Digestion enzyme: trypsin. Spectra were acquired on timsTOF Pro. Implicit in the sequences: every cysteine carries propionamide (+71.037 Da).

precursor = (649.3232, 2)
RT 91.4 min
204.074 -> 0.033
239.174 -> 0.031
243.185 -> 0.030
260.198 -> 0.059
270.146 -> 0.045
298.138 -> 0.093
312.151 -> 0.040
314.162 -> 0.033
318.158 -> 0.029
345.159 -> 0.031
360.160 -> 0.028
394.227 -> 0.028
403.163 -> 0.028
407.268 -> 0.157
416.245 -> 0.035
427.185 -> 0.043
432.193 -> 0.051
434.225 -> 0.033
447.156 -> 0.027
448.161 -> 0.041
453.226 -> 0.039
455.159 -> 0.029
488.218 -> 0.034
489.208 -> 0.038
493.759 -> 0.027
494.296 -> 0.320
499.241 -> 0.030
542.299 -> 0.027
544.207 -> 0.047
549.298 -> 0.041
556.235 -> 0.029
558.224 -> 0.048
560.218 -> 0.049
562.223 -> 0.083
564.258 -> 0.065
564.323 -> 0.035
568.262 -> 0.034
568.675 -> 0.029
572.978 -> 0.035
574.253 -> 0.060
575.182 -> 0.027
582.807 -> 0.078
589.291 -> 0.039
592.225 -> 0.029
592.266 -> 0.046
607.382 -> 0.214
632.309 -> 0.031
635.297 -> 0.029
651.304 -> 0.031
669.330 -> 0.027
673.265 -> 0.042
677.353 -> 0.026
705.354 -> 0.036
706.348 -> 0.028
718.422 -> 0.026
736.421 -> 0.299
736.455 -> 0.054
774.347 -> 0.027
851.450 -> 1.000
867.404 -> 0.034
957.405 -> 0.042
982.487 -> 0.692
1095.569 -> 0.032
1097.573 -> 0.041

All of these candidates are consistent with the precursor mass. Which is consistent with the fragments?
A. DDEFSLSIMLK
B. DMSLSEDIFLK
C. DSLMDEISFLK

DSLMDEISFLK, choice C. Series b and y, matched ions: 1 for A, 3 for B and 9 for C.

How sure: 0.99
Peaks accounted for: 260.20 [y2] | 298.14 [b3-H2O] | 360.16 [internal-LMD] | 407.27 [y3] | 494.30 [y4] | 544.21 [b5-H2O] | 562.22 [b5] | 582.81 [y10-H2O 2+] | 607.38 [y5] | 718.42 [y6-H2O] | 736.42 [y6] | 851.45 [y7] | 982.49 [y8] | 1095.57 [y9]